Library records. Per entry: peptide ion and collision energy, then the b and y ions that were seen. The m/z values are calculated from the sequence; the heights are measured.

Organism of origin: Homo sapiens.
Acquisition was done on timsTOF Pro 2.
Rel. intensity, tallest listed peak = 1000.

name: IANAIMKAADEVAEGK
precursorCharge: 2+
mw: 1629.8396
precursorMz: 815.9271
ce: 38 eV
ms2:
  370.208: 1000  # b4
  483.293: 697  # b5
  614.333: 579  # b6
  747.352: 958  # y7
  813.465: 414  # b8
  818.389: 331  # y8
  889.426: 952  # y9
  1017.521: 545  # y10
  1148.562: 386  # y11
  1227.640: 248  # b12
  1484.741: 704  # b15

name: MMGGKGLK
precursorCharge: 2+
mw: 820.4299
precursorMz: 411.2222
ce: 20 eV
ms2:
  263.088: 221  # b2
  445.313: 193  # y4
  502.335: 54  # y5
  505.226: 301  # b5
  559.356: 555  # y6
  675.332: 249  # b7
  690.397: 1000  # y7

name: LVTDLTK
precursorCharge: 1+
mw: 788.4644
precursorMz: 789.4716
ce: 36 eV
ms2:
  314.207: 326  # b3
  361.245: 567  # y3
  429.234: 1000  # b4
  476.271: 376  # y4
  542.318: 794  # b5
  577.319: 192  # y5
  643.366: 652  # b6
  676.388: 518  # y6

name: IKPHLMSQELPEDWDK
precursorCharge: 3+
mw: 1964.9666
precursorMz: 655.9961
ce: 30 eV
ms2:
  395.174: 483  # y6 2+
  476.298: 387  # b4
  532.781: 437  # b9 2+
  589.324: 433  # b10 2+
  689.303: 391  # y11 2+
  692.289: 310  # y5
  720.423: 184  # b6
  789.341: 1000  # y6
  807.455: 161  # b7
  814.375: 303  # y13 2+
  862.901: 345  # y14 2+
  902.425: 188  # y7
  935.513: 234  # b8
  1031.468: 188  # y8
  1064.556: 161  # b9
  1177.640: 295  # b10
  1246.559: 299  # y10